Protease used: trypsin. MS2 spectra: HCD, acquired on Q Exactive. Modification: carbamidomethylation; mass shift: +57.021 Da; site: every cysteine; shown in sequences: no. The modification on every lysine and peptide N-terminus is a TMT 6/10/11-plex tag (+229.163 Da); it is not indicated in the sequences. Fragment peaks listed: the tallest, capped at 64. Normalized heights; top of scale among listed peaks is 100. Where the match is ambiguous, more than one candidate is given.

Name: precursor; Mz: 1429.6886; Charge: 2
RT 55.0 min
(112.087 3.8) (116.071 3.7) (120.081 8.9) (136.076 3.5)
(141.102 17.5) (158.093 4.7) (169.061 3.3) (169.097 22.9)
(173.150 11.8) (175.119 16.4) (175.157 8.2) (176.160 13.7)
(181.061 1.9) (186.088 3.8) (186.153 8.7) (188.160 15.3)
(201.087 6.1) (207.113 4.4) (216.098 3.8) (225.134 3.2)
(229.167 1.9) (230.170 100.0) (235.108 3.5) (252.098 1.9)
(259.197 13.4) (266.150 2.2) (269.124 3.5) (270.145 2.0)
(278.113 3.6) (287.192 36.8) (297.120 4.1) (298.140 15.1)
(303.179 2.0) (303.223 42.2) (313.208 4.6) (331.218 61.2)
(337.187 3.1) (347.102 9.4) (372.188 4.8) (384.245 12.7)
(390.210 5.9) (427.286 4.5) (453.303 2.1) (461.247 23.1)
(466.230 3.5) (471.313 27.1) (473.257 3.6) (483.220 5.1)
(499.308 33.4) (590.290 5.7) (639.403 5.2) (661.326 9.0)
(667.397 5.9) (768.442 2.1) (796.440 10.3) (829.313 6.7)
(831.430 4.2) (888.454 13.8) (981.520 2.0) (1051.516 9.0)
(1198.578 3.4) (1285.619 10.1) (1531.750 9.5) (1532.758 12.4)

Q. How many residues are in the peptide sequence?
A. The peptide has 25 residues.

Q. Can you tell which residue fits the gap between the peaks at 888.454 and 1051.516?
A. The difference is 163.062, which corresponds to tyrosine (Y), residue mass 163.063.

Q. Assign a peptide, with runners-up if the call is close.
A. TPAPAEGQCADFVSFYGGLAEASQR
Reliability: 99%

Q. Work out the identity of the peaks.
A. 175.119 -> y1, 303.179 -> y2, 390.210 -> y3, 461.247 -> y4, 590.290 -> y5, 661.326 -> y6, 831.430 -> y8, 888.454 -> y9, 1051.516 -> y10, 1198.578 -> y11, 1285.619 -> y12, 1531.750 -> y14, 331.218 -> b1, 499.308 -> b3, 667.397 -> b5, 796.440 -> b6, 981.520 -> b8, 158.093 -> y1-NH3, 303.223 -> a1, 471.313 -> a3, 639.403 -> a5, 768.442 -> a6, 141.102 -> internal PA-CO, 169.097 -> internal PA, 186.088 -> internal GQ, 201.087 -> internal AE, 207.113 -> internal SF-CO, 216.098 -> internal SQ, 235.108 -> internal SF, 266.150 -> internal PAP, 278.113 -> internal YGG, 298.140 -> internal PAE, 337.187 -> internal PAPA, 347.102 -> internal CAD, 466.230 -> internal PAPAE, 483.220 -> internal PAEGQ, 112.087 -> Imm-R-NH3, 120.081 -> Imm-F, 136.076 -> Imm-Y, 230.170 -> cleaved tag, 1532.758 -> y14 iso1

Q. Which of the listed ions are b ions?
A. b1, b3, b5, b6 and b8.

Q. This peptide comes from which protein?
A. Malonyl-CoA decarboxylase, mitochondrial (Mlycd, Q99J39), residues 59 to 83.